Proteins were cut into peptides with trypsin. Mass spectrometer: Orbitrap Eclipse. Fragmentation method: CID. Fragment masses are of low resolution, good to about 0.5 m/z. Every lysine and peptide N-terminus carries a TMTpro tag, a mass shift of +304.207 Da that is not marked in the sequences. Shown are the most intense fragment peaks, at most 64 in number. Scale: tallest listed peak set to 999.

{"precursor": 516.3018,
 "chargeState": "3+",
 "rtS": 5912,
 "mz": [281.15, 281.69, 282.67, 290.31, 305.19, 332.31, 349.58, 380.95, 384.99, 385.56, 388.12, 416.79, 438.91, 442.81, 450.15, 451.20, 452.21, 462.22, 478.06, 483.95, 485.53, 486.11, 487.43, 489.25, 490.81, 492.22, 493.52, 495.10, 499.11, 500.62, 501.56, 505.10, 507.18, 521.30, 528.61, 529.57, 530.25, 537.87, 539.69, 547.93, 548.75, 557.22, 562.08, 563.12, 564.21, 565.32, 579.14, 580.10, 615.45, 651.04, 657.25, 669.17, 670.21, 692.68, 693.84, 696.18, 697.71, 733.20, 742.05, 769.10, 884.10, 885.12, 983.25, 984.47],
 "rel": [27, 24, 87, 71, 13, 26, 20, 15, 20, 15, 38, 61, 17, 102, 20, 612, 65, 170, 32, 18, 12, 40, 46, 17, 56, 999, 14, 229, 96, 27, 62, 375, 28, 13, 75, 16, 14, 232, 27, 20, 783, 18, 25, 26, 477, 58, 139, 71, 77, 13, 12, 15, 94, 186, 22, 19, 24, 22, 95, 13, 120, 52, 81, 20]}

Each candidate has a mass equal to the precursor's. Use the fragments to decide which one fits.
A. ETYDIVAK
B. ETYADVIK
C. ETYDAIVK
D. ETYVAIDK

B, peptide ETYADVIK.

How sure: high, 99%
What each peak is: 282.67 = y2^2, 442.81 = b5^2, 451.20 = y1, 452.21 = y1+i, 492.22 = b6^2, 539.69 = b7-18^2, 548.75 = b7^2, 564.21 = y2, 565.32 = y2+i, 670.21 = a3, 884.10 = b5, 885.12 = b5+i, 983.25 = b6